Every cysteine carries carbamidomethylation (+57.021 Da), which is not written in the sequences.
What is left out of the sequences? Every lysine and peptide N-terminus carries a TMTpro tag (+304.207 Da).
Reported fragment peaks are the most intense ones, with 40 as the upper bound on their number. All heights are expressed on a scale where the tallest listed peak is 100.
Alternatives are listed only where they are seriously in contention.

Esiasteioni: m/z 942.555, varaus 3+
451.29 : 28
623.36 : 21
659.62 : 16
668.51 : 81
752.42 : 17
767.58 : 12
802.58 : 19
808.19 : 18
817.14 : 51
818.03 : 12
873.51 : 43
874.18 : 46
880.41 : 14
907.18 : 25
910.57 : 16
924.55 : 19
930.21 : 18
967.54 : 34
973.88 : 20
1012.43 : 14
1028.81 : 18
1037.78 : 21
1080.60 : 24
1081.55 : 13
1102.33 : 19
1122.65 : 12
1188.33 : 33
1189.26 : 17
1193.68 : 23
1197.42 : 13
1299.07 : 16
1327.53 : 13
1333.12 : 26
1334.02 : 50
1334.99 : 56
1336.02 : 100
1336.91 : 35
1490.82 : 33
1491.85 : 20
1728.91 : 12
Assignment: QVGNVTKPTVIISQEGDK (0.99)
Protein: Fatty acid-binding protein, brain (FABP7, O15540)
Position in protein: 32-49
Species: Homo sapiens
Fragment annotation: 451.29 (y1); 623.36 (y3); 659.62 (b7-H2O++); 668.51 (b7++); 752.42 (y4); 767.58 (b9++); 802.58 (b5); 808.19 (b10-H2O++); 817.14 (b10++); 873.51 (b11++); 880.41 (y5); 930.21 (b12++); 967.54 (y6); 973.88 (b13++); 1012.43 (y13++); 1028.81 (b14-H2O++); 1037.78 (b14++); 1080.60 (y7); 1081.55 (y7 isotope); 1102.33 (b15++); 1188.33 (b17++); 1193.68 (y8); 1197.42 (y17++); 1336.02 (b7); 1336.91 (b7 isotope); 1490.82 (y11); 1491.85 (y11 isotope)

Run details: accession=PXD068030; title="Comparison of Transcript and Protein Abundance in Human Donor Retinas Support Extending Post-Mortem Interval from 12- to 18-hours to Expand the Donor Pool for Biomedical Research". Sample origin: Homo sapiens. Conditions of this sample: material: retina (macular punch inferior to fovea); mixed in multiplex: post-mortem interval 12 h and 18 h, 7 donors; fraction: high pH fraction 28% acetonitrile. The proteins had been digested by trypsin. Fragmentation by CID; spectra measured on Orbitrap Eclipse. Expect fragment mass errors of up to 0.5 m/z.